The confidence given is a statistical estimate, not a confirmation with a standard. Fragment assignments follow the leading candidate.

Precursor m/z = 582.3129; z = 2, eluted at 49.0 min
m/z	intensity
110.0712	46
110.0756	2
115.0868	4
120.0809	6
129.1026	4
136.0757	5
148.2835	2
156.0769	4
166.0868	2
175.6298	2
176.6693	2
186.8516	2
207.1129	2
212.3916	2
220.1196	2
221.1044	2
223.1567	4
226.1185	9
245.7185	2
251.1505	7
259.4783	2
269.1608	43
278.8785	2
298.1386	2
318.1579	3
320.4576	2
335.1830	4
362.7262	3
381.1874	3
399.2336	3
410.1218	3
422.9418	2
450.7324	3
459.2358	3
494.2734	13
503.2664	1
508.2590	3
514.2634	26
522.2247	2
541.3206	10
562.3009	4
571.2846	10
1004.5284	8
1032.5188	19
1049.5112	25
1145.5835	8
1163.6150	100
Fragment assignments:
y2 +HL: 269.1608
y4 +PQ: 494.2734
b3 +RIE: 399.2336
b4 +D: 514.2634
b5 +G: 571.2846
b9: 1032.5188
y2-H2O: 251.1505
a9: 1004.5284
precursor: 1163.6150
Imm-H: 110.0712
Hits:
1. RIEDGVPQHL (99%)
Molecular formula: C50H82N16O16 | Protein match: Collagen alpha-3(VI) chain (COL6A3, P12111) | Species: Homo sapiens | Measured neutral mass: 1162.611 Da | Order not shown by the fragments: R1-E3, P7-Q8

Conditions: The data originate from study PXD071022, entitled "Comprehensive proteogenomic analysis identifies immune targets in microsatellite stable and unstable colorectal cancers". The material is from Homo sapiens. Experimental condition: material: primary tumor tissue (colon); clinical group: mucinous adenocarcinoma; extract: HLA class I peptides (W6/32 immunoprecipitation). Prep note: protease digestion skipped. The mass spectrometer used for acquisition was Orbitrap Ascend.